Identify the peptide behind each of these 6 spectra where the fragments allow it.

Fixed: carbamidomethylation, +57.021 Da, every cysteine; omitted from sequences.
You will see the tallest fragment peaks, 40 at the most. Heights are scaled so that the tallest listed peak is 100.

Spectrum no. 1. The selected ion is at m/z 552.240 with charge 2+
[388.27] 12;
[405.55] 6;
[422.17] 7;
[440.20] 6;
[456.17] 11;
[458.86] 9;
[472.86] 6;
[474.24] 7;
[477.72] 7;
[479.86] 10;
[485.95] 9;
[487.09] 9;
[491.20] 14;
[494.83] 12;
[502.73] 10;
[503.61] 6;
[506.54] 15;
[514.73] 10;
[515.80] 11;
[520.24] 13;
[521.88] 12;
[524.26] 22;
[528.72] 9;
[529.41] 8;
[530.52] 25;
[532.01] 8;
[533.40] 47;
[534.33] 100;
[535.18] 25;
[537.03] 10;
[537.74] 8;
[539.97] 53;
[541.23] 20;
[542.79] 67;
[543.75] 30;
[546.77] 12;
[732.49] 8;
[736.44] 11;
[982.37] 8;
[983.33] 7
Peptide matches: unknown
Measured neutral mass: 1102.465 Da

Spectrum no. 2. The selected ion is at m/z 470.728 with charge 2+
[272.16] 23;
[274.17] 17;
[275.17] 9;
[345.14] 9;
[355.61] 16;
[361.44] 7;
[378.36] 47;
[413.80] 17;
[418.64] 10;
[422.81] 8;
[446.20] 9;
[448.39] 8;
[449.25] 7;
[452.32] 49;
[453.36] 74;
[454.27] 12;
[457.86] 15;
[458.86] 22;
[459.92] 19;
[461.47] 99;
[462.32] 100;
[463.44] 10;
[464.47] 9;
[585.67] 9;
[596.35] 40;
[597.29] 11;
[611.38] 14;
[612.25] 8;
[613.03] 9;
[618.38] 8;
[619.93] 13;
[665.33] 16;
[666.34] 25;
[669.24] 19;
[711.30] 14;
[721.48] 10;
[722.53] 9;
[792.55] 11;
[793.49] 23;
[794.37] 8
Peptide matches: no peptide assigned
Measured neutral mass: 939.441 Da

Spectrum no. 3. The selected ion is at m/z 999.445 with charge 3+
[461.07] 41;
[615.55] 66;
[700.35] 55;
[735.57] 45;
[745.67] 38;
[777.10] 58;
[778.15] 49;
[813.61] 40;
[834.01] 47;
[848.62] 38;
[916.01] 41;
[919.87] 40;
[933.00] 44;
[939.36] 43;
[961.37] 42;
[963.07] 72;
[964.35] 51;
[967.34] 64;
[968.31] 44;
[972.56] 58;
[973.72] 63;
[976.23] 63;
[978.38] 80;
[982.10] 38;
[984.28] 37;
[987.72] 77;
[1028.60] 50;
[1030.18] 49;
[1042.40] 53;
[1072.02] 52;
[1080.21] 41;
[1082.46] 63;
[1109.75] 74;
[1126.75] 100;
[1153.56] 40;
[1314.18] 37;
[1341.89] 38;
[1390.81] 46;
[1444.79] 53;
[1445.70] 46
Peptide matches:
1. QSLSTNNPADDSDVSQNGSTTSDLTNEAK (confidence 75%)
2. something else (confidence 25%)
Measured neutral mass: 2995.313 Da
Ions assigned:
[461.07] 41 "?";
[615.55] 66 "?";
[700.35] 55 "?";
[735.57] 45 "?";
[745.67] 38 "?";
[777.10] 58 "y15(2+)";
[778.15] 49 "?";
[813.61] 40 "?";
[834.01] 47 "?";
[848.62] 38 "?";
[916.01] 41 "b18(2+)";
[919.87] 40 "?";
[933.00] 44 "?";
[939.36] 43 "?";
[961.37] 42 "?";
[963.07] 72 "?";
[964.35] 51 "?";
[967.34] 64 "?";
[968.31] 44 "?";
[972.56] 58 "?";
[973.72] 63 "?";
[976.23] 63 "?";
[978.38] 80 "y9";
[982.10] 38 "?";
[984.28] 37 "?";
[987.72] 77 "?";
[1028.60] 50 "b10";
[1030.18] 49 "?";
[1042.40] 53 "y20(2+)";
[1072.02] 52 "?";
[1080.21] 41 "?";
[1082.46] 63 "?";
[1109.75] 74 "?";
[1126.75] 100 "y22(2+)";
[1153.56] 40 "?";
[1314.18] 37 "?";
[1341.89] 38 "?";
[1390.81] 46 "?";
[1444.79] 53 "b14";
[1445.70] 46 "b14 iso1"

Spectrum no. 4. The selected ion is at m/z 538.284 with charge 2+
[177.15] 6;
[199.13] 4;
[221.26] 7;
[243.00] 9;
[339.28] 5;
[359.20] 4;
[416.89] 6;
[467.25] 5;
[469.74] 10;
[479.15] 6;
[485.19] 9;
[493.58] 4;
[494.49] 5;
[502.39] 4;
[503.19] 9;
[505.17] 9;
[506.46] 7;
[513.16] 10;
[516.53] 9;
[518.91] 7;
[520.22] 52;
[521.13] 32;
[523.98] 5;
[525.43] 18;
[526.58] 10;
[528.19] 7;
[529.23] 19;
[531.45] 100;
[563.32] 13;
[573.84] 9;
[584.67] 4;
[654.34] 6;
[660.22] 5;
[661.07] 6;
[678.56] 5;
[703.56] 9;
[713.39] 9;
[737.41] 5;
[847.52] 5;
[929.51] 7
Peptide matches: no confident match
Measured neutral mass: 1074.553 Da

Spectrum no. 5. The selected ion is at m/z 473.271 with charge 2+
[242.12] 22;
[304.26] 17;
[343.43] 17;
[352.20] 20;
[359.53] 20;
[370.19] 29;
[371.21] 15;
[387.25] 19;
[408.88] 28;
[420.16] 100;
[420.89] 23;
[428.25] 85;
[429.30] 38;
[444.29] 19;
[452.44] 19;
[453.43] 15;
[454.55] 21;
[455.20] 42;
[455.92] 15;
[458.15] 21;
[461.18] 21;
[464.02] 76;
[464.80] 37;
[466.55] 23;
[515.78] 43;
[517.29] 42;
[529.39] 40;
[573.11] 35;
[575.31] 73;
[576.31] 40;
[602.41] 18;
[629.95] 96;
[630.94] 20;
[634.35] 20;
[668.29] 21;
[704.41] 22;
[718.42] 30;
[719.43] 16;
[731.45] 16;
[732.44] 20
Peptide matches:
1. LVASSAIER (confidence 25%)
2. something else (confidence 75%)
Measured neutral mass: 944.527 Da
Ions assigned:
[242.12] 22 "?";
[304.26] 17 "y2";
[343.43] 17 "?";
[352.20] 20 "?";
[359.53] 20 "?";
[370.19] 29 "?";
[371.21] 15 "?";
[387.25] 19 "?";
[408.88] 28 "?";
[420.16] 100 "?";
[420.89] 23 "?";
[428.25] 85 "?";
[429.30] 38 "?";
[444.29] 19 "?";
[452.44] 19 "?";
[453.43] 15 "?";
[454.55] 21 "?";
[455.20] 42 "?";
[455.92] 15 "?";
[458.15] 21 "b5";
[461.18] 21 "?";
[464.02] 76 "prec-H2O(2+)";
[464.80] 37 "?";
[466.55] 23 "?";
[515.78] 43 "?";
[517.29] 42 "?";
[529.39] 40 "b6";
[573.11] 35 "?";
[575.31] 73 "y5";
[576.31] 40 "?";
[602.41] 18 "?";
[629.95] 96 "?";
[630.94] 20 "?";
[634.35] 20 "?";
[668.29] 21 "?";
[704.41] 22 "?";
[718.42] 30 "?";
[719.43] 16 "?";
[731.45] 16 "?";
[732.44] 20 "?"

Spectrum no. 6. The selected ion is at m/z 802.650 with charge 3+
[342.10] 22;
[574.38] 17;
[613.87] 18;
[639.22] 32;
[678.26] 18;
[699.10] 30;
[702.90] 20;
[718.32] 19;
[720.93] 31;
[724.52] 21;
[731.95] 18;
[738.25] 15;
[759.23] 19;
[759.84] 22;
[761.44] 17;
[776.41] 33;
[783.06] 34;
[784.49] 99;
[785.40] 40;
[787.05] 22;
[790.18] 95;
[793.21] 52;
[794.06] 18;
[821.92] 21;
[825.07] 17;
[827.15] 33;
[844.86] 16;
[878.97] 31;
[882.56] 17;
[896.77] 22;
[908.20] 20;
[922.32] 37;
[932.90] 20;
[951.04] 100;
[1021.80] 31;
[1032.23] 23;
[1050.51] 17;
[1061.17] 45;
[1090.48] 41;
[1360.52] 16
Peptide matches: no peptide assigned
Measured neutral mass: 2404.928 Da

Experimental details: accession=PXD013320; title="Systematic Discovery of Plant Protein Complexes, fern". The sample was obtained from Ceratopteris richardii. Digestion was done with trypsin. The measurements were made on Orbitrap Fusion. Fragment masses are of low resolution, good to about 0.5 m/z.